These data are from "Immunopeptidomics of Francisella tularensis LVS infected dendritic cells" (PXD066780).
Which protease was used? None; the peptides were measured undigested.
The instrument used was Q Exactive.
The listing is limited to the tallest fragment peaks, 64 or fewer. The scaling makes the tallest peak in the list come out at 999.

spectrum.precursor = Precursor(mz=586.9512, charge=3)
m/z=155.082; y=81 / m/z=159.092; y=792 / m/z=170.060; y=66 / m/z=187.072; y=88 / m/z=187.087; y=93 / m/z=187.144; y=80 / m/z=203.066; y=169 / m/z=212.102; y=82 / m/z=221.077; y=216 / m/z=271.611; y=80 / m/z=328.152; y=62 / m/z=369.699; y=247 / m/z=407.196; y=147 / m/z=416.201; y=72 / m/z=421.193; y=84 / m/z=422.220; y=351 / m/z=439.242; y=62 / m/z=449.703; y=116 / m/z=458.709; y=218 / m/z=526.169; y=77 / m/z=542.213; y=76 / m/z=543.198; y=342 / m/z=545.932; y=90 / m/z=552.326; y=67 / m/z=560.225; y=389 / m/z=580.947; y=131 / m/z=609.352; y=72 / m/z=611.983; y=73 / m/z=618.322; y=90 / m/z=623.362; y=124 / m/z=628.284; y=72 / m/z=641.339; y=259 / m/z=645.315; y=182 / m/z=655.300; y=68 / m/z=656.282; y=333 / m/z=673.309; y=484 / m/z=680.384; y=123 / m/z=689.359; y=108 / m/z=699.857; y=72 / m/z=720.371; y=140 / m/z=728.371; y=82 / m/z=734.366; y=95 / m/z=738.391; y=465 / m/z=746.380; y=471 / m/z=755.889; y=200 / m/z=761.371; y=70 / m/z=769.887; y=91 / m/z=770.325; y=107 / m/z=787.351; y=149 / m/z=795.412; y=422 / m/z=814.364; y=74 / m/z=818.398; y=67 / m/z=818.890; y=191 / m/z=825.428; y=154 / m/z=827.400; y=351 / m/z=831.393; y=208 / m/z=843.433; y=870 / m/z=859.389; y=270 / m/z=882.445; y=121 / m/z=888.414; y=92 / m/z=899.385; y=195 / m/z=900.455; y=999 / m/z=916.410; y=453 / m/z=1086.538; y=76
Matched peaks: 155.082 [int GP] | 159.092 [immonium W] | 187.072 [int AD] | 203.066 [y2-H2O+] | 212.102 [int GPG] | 221.077 [y2+] | 271.611 [b4-H2O++] | 328.152 [b5-H2O++] | 421.193 [b6-H2O++] | 422.220 [y9++] | 449.703 [b7-H2O++] | 458.709 [b7++] | 542.213 [b4-H2O+] | 543.198 [b4-NH3+] | 552.326 [int PGARVA] | 560.225 [b4+] | 580.947 [prec-H2O+++] | 618.322 [y6+] | 645.315 [a5+] | 655.300 [b5-H2O+] | 656.282 [b5-NH3+] | 673.309 [b5+] | 689.359 [y7+] | 728.371 [y8-H2O+] | 734.366 [b13++] | 746.380 [y8+] | 761.371 [b14-NH3++] | 769.887 [b14++] | 818.398 [b15-H2O++] | 818.890 [b15-NH3++] | 825.428 [y9-H2O+] | 827.400 [b15++] | 831.393 [a6+] | 843.433 [y9+] | 859.389 [b6+] | 882.445 [y10-H2O+] | 888.414 [a7+] | 899.385 [b7-NH3+] | 900.455 [y10+] | 916.410 [b7+] | 1086.538 [y11+]
Best hit: QC[+57.0215]RDLWGPGARVAADS
Confidence: 0.99
Could also be: none in contention
Modifications: carbamidomethylation on C2
Formula: C73H115N25O24S
Theoretical neutral mass: 1757.8268 Da
Bonds covered: 10 of 15
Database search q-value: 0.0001
Protein: Disintegrin and metalloproteinase domain-containing protein 8 (Adam8, Q05910)
Species: Mus musculus
Order not fixed by the main ion series: Q1-D4, R11-A13